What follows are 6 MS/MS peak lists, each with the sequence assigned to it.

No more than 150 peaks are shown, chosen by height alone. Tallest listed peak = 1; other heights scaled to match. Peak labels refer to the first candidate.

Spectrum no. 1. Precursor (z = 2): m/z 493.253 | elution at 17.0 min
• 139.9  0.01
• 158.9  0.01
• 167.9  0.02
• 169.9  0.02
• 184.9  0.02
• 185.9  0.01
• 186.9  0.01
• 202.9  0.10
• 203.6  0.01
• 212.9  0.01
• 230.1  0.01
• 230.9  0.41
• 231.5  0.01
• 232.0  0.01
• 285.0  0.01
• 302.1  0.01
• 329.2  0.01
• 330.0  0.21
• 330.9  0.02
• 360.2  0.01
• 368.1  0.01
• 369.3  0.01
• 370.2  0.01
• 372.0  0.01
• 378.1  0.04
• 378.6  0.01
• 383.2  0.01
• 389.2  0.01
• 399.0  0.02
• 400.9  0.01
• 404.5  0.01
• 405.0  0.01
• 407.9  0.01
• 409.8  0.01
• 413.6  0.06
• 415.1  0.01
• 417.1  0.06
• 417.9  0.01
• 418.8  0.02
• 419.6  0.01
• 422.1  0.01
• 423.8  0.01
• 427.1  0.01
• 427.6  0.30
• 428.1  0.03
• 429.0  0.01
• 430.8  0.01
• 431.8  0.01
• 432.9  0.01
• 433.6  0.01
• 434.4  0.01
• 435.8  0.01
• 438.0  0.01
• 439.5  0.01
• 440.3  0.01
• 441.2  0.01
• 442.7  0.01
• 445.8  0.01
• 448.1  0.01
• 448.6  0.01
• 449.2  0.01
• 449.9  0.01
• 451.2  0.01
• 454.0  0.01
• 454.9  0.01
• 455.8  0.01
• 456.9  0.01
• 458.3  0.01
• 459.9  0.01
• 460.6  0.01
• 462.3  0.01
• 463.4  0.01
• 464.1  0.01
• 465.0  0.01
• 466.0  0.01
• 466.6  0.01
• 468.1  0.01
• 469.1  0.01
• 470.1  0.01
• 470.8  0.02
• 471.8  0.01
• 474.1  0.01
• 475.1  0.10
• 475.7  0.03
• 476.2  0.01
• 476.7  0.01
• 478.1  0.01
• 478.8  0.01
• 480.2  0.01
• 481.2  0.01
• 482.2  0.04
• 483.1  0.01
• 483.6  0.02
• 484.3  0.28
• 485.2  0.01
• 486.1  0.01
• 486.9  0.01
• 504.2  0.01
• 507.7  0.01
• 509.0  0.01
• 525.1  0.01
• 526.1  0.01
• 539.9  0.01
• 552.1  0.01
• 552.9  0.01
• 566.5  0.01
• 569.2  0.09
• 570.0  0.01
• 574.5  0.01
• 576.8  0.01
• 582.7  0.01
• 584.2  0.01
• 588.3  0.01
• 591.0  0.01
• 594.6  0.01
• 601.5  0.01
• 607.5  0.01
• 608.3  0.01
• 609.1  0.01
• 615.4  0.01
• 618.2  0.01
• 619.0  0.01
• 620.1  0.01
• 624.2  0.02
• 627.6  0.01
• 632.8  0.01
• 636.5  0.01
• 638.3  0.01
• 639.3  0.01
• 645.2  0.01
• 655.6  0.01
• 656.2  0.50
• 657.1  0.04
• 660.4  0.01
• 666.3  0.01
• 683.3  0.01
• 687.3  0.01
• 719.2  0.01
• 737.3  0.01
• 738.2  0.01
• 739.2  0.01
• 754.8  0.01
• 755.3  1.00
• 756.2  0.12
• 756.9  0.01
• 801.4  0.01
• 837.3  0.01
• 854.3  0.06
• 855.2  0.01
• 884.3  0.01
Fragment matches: 202.9 a2, 230.9 b2, 330.0 b3, 417.1 b4, 417.9 b4 M+1, 427.6 b8++, 482.2 y4, 483.1 y4 M+1, 484.3 precursor-H2O++, 569.2 y5, 656.2 y6, 657.1 y6 M+1, 755.3 y7, 756.2 y7 M+1, 854.3 b8, 855.2 b8 M+1
Best candidate: TEVSSNHVL (prob. 99%)
Order not shown by the fragments: T1-E2, N6-V8

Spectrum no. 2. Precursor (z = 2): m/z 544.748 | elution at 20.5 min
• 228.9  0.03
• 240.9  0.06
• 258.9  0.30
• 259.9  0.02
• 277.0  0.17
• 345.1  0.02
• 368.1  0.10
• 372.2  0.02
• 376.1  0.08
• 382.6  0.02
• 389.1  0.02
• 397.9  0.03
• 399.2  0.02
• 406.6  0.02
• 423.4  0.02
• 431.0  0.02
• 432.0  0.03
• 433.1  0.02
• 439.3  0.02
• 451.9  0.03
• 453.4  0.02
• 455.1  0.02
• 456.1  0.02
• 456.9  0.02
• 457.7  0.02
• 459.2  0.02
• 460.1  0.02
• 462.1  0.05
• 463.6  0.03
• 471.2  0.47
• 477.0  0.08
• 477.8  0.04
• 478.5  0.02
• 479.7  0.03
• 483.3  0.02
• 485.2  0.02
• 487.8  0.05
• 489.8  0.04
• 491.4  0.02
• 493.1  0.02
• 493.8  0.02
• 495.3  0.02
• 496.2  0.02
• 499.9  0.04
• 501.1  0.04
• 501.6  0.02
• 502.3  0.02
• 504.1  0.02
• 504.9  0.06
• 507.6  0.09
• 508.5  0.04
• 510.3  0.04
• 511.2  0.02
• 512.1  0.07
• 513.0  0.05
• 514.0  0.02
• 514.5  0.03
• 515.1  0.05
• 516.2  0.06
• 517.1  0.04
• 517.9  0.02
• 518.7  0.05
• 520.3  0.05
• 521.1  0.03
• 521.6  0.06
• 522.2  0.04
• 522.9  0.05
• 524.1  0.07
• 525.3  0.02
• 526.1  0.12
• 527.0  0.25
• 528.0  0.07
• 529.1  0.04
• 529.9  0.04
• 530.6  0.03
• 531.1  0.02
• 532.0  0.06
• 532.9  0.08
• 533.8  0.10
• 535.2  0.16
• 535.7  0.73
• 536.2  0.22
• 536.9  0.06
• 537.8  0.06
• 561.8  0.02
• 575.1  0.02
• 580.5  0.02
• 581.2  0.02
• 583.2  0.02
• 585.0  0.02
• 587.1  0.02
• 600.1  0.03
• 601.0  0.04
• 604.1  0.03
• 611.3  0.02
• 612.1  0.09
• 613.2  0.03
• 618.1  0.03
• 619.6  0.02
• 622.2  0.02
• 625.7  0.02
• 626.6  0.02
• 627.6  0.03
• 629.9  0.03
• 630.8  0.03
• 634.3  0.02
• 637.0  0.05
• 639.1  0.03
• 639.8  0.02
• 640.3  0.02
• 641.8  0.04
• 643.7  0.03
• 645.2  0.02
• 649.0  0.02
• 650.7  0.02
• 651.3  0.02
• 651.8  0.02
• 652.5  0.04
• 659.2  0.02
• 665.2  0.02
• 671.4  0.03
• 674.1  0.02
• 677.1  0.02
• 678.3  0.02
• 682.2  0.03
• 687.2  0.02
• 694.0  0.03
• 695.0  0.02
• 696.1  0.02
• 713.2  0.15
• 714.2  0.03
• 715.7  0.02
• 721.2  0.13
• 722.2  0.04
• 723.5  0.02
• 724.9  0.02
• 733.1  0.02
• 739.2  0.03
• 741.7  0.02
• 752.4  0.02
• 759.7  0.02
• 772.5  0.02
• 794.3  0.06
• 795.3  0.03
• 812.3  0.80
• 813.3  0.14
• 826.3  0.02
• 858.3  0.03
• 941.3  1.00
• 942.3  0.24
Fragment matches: 258.9 y2-H2O, 277.0 y2, 368.1 b3, 376.1 y3, 471.2 b8++, 477.0 y4, 535.7 precursor-H2O++, 612.1 b5, 613.2 b5 M+1, 713.2 b6, 714.2 b6 M+1, 721.2 y6, 722.2 y6 M+1, 794.3 b7-H2O, 795.3 b7-H2O M+1, 812.3 b7, 813.3 b7 M+1, 858.3 y7, 941.3 b8, 942.3 b8 M+1
Best candidate: TEHPFTVEE (prob. 99%)
Order not shown by the fragments: T1-E2, P4-F5

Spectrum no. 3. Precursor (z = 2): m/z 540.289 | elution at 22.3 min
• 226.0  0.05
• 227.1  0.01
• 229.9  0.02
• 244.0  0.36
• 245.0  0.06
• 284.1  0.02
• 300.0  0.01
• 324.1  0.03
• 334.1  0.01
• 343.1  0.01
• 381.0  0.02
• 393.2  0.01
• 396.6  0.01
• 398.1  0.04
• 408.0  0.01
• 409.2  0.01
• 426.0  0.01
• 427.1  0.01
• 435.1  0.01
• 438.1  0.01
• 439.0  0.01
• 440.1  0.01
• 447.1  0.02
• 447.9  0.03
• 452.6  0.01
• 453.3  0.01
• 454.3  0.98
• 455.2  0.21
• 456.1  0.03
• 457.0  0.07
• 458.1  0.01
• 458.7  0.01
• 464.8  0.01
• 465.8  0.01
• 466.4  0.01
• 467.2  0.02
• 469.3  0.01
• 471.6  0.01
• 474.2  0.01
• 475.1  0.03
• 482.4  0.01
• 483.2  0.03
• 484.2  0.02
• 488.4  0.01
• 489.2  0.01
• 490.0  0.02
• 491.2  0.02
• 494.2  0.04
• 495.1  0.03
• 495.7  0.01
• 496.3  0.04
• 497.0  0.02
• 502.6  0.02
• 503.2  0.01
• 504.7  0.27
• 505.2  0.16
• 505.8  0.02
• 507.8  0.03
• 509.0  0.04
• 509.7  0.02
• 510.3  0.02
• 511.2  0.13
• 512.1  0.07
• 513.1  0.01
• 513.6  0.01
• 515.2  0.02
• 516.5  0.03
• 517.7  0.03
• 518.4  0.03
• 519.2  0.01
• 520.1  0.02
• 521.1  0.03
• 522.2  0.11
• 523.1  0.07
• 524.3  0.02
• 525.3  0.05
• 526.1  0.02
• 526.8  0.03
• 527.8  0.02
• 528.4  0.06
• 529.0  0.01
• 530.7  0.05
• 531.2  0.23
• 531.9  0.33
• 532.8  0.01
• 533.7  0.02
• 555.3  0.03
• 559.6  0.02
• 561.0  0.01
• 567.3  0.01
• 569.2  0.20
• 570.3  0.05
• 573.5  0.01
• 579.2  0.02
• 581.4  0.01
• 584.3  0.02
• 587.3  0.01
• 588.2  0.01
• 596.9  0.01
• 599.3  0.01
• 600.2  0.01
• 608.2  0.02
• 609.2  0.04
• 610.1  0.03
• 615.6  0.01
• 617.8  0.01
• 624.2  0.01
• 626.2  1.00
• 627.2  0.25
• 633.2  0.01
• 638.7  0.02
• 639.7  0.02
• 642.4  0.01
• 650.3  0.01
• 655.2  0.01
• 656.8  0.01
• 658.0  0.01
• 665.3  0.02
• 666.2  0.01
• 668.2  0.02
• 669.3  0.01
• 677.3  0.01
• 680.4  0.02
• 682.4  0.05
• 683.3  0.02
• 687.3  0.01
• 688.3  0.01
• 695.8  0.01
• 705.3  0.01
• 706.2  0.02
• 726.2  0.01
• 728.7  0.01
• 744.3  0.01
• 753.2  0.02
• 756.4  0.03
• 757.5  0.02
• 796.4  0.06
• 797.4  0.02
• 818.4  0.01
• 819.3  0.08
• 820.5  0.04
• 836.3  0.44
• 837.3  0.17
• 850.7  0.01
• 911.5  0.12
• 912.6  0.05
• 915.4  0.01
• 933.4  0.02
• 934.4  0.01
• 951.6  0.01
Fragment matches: 244.0 y2, 381.0 b4-NH3, 398.1 b4, 454.3 y4, 455.2 y4 M+1, 483.2 a5, 494.2 b5-NH3, 504.7 y9++, 511.2 b5, 531.2 precursor-H2O++, 569.2 y5, 570.3 y5 M+1, 609.2 b6-NH3, 626.2 b6, 627.2 b6 M+1, 682.4 y6, 683.3 y6 M+1, 796.4 y7, 797.4 y7 M+1, 819.3 b8-NH3, 820.5 b8-NH3 M+1, 836.3 b8, 837.3 b8 M+1, 911.5 y8, 912.6 y8 M+1
Best candidate: APDNLDPIPK (prob. 99%)
Order not shown by the fragments: P7-I8, P9-K10

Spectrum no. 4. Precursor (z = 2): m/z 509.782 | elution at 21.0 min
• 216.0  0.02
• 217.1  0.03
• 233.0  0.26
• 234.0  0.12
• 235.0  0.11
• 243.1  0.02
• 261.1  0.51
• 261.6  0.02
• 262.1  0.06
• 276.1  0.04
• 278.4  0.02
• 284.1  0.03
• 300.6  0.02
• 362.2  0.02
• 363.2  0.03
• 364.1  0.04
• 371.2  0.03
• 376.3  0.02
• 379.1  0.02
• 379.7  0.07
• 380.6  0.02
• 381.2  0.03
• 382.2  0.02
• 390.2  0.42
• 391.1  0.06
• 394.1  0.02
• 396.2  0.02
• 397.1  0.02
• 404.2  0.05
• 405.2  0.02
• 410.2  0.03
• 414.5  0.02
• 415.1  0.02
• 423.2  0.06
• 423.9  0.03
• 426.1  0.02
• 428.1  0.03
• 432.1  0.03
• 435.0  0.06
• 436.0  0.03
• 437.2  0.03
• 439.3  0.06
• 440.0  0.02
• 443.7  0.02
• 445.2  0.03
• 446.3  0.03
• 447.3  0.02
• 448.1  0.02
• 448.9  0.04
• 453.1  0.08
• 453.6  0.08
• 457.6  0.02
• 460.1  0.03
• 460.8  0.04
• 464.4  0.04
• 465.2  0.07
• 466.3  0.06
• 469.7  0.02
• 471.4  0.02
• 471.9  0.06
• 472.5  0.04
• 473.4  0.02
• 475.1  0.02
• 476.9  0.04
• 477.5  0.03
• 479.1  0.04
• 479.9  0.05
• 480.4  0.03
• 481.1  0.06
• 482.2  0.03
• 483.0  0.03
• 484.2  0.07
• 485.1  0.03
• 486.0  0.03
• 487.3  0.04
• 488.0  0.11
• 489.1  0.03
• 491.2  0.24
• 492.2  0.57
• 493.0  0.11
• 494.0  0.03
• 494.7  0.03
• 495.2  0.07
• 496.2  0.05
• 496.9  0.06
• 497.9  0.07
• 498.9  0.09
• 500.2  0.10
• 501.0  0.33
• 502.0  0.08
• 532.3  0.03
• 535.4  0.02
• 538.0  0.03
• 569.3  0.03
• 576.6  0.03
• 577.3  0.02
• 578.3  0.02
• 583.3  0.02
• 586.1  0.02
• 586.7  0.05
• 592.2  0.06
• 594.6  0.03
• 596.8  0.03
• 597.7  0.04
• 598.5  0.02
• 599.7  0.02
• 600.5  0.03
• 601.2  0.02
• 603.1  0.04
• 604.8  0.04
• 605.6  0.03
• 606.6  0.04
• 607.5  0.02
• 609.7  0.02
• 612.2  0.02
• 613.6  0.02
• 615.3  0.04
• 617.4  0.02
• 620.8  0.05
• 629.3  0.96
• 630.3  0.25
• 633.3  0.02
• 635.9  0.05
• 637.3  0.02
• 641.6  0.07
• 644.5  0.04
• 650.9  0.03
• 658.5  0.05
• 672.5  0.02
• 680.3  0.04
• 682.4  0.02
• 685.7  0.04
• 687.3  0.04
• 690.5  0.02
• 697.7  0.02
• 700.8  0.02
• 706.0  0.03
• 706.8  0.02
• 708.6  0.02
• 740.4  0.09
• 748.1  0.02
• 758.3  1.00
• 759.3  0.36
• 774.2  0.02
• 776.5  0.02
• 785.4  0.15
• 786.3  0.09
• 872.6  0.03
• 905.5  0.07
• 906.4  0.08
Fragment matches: 233.0 a2, 243.1 b2-H2O, 261.1 b2, 362.2 a3, 390.2 b3, 391.1 b3 M+1, 404.2 y4, 405.2 y4 M+1, 453.6 y8++, 487.3 b4, 501.0 precursor-H2O++, 615.3 b5, 629.3 y6, 630.3 y6 M+1, 740.4 y7-H2O, 758.3 y7, 759.3 y7 M+1, 785.4 b7, 786.3 b7 M+1
Best candidate: IFEPQGISK (prob. 99%)
Order not shown by the fragments: G6-I7, S8-K9

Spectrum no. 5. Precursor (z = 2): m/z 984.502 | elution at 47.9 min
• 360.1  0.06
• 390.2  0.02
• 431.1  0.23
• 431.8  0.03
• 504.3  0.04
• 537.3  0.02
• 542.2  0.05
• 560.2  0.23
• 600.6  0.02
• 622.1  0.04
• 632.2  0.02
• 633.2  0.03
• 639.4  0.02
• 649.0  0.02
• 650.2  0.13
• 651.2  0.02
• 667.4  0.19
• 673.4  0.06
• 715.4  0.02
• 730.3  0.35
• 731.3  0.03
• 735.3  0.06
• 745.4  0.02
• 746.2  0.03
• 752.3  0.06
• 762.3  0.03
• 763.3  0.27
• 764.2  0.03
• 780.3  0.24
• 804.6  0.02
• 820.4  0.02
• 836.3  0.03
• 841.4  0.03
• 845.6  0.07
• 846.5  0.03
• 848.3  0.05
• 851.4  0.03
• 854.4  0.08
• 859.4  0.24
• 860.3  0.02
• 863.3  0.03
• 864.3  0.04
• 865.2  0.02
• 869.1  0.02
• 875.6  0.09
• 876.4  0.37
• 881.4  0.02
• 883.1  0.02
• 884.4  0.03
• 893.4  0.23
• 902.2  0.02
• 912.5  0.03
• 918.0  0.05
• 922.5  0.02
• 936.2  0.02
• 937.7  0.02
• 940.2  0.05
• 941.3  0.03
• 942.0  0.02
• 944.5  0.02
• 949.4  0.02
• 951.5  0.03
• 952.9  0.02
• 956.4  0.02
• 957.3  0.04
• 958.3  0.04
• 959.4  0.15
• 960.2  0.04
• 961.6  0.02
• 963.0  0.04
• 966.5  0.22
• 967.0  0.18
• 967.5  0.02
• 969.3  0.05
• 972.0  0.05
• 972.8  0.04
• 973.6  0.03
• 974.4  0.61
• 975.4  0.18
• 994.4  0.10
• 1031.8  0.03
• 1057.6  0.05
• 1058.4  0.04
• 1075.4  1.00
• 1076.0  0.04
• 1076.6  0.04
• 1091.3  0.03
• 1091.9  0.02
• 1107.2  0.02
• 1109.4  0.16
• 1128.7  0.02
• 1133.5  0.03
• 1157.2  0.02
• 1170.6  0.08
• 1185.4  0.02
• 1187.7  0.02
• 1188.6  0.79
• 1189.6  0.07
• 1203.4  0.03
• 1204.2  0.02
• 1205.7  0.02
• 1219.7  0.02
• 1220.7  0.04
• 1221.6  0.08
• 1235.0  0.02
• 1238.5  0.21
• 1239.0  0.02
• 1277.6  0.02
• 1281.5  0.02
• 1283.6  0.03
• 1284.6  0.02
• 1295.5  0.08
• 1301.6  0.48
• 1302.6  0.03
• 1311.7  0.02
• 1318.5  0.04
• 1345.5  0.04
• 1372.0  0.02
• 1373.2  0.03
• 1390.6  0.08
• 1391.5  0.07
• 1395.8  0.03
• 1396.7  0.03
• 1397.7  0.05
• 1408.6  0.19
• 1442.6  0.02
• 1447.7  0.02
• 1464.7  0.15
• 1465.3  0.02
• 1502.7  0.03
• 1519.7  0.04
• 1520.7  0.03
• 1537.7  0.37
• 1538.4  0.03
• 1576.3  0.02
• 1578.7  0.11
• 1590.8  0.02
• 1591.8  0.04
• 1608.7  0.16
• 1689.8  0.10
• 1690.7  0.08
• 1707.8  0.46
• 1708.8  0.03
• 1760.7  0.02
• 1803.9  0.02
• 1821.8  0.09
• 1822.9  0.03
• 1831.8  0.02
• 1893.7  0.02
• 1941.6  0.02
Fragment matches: 360.1 y3, 390.2 b3, 431.1 y4, 504.3 b4, 542.2 y5-H2O, 560.2 y5, 650.2 b5-NH3, 651.2 b5-NH3 M+1, 667.4 b5, 673.4 y6, 730.3 y7, 731.3 y7 M+1, 752.3 a6, 762.3 b6-H2O, 763.3 b6-NH3, 764.2 b6-NH3 M+1, 780.3 b6, 841.4 y8-H2O, 854.4 y15++, 859.4 y8, 860.3 y8 M+1, 876.4 b7-NH3, 893.4 b7, 956.4 y9-H2O, 966.5 a8, 974.4 y9, 994.4 b8, 1075.4 y10, 1109.4 b9, 1170.6 y11-H2O, 1188.6 y11, 1189.6 y11 M+1, 1221.6 b10-NH3, 1238.5 b10, 1277.6 b11-H2O, 1283.6 y12-H2O, 1295.5 b11, 1301.6 y12, 1302.6 y12 M+1, 1390.6 b12-H2O, 1408.6 b12, 1464.7 y13, 1519.7 b13-H2O, 1537.7 b13, 1578.7 y14, 1591.8 b14-NH3, 1608.7 b14, 1689.8 b15-H2O or y15-H2O, 1707.8 y15, 1708.8 y15 M+1, 1821.8 b16, 1822.9 b16 M+1
Best candidate: FLENYLLTDEGLEAVNK (prob. 99%)
Order not shown by the fragments: F1-L2, V15-N16

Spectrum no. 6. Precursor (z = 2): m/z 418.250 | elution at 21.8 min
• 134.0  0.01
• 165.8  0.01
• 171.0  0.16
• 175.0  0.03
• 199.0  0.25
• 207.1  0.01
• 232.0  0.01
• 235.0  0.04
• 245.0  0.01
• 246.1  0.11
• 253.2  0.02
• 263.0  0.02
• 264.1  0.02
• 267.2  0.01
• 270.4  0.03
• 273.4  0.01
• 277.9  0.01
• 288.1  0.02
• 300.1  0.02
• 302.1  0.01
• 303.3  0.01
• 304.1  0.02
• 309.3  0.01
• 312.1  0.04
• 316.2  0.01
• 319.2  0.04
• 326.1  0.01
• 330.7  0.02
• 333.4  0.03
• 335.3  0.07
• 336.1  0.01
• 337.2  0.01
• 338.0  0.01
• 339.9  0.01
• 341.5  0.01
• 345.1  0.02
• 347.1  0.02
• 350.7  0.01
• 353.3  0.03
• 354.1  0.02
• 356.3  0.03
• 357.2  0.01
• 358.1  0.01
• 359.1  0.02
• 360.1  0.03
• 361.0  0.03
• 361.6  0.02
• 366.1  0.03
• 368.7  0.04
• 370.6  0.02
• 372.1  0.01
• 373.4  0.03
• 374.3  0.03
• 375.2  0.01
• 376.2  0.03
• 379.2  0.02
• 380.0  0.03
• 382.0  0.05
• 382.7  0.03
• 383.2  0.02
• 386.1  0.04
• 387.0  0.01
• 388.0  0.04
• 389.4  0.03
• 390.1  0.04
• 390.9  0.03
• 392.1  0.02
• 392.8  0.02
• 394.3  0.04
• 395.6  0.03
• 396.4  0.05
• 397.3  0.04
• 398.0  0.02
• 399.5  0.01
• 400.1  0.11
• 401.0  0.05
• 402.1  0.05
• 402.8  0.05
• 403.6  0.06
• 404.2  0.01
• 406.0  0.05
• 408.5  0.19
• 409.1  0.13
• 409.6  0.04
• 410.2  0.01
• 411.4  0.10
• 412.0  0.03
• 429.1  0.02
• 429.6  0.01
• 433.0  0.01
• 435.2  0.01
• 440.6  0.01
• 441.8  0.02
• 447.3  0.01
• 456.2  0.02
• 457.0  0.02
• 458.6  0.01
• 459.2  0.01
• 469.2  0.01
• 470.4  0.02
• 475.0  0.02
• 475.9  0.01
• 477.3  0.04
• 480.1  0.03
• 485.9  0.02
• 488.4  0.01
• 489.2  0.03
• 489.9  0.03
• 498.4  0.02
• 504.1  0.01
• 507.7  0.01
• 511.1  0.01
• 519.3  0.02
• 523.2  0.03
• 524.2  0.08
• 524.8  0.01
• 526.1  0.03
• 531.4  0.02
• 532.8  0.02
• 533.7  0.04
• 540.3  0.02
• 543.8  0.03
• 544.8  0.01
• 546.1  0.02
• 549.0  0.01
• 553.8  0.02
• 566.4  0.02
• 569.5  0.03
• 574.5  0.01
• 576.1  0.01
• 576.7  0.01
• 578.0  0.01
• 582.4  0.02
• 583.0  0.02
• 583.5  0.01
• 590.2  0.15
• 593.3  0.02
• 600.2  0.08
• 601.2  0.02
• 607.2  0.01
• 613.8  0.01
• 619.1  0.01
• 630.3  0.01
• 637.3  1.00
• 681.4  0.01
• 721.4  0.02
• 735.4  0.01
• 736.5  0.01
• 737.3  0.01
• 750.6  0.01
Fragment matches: 171.0 a2, 199.0 b2, 246.1 y2, 312.1 b3, 409.1 precursor-H2O++, 524.2 y4, 590.2 b5, 637.3 y5
Best candidate: VVLYDVK (prob. 90%)
Order not shown by the fragments: Y4-D5, V6-K7

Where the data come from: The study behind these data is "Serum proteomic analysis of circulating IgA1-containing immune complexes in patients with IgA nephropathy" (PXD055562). The sample was prepared from Homo sapiens. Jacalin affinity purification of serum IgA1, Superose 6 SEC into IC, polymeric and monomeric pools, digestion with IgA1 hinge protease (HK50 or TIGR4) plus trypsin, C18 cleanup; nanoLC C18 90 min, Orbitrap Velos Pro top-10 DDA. The protein sample was treated with trypsin for digestion. For these measurements the instrument was LTQ Orbitrap Velos. Low-resolution MS/MS; allow 0.5 m/z on fragment masses.